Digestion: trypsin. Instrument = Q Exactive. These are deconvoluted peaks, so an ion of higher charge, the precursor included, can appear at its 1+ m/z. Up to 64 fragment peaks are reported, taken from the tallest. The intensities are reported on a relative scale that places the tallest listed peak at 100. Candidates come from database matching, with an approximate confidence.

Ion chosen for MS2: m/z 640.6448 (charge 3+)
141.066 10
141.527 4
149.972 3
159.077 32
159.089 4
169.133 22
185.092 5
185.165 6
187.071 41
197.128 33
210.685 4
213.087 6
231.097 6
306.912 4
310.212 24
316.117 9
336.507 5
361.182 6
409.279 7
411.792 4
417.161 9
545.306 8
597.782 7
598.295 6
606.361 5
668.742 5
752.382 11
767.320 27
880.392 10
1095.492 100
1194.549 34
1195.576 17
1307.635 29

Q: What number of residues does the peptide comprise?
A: Residues: 18.

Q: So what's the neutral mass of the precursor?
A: Mass (neutral) 1918.913 Da, computed as (m/z − 1.00728) × 3.

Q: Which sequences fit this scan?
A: GEETPVIVGSALC[Cysteinyl]ALEGR
Est. probability: 90%

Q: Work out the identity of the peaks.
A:
y3+: 361.182
y5+: 545.306
y6+: 767.320
y7+: 880.392
y10+: 1095.492
y11+: 1194.549
y11++: 597.782
y12+: 1307.635
y14++: 752.382
b2+: 187.071
b3+: 316.117
b4+: 417.161
a2+: 159.077
int PV-CO: 169.133
int PV: 197.128
int ET-H2O: 213.087
int ET: 231.097
int PVI: 310.212
int PVIV: 409.279

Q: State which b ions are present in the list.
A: b2, b3 and b4.

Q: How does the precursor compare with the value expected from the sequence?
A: -0.1 ppm, based on a calculated m/z of 640.6449.

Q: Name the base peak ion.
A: m/z 1095.492 is y10+: the last 10 residues (GSALCALEGR), charge 1+.

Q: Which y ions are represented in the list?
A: y3, y5, y6, y7, y10, y11, y12 and y14.